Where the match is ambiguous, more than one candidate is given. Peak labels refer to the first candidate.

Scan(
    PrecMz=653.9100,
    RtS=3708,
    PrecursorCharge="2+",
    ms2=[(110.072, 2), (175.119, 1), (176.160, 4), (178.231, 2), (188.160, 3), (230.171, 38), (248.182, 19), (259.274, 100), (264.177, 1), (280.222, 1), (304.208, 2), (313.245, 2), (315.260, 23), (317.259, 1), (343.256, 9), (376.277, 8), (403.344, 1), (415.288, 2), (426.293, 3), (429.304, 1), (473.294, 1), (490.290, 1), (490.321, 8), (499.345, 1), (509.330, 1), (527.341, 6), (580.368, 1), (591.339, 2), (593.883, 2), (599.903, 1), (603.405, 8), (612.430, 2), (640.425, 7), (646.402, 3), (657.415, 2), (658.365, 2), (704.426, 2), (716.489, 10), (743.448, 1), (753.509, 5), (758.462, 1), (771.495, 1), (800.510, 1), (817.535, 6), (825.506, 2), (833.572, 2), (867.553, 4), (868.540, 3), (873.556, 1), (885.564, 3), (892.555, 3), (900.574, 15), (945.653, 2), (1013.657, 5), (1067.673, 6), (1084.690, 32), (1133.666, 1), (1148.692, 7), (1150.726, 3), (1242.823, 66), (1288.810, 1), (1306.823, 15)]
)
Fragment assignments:
230.171,whole tag
315.260,a1
343.256,b1
376.277,y1
426.293,b2-CH4SO
473.294,y2-NH3
490.290,b2
490.321,y2
527.341,b3-CH4SO
591.339,b3
603.405,y3
640.425,b4-CH4SO
704.426,b4
716.489,y4
753.509,b5-CH4SO
800.510,y5-NH3
817.535,y5
867.553,b6-CH4SO
900.574,y6-CH4SO
1306.823,parent
Proposed sequence: (tmt)-IM(ox)TLLNK(tmt), 99%
Mods: a TMT 6/10/11-plex tag on the N-terminus, oxidation on M2 and a TMT 6/10/11-plex tag on K7
Chemical formula: C53[13C]8H109N11[15N]2O15S
Calculated monoisotopic mass: 1305.8096 Da
Precursor mass error: -3.2 ppm
Bonds covered: 6 of 6
Organism: Bacillus subtilis
Measured neutral mass: 1305.805 Da
Order taken from the database: none

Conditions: The biological source of the sample is Bacillus subtilis PY79. The sample: strain: PY79; material: mature spores; extract: high pH reversed-phase peptide fraction; fraction: 8. For digestion, trypsin was used. MS instrument: Orbitrap Fusion.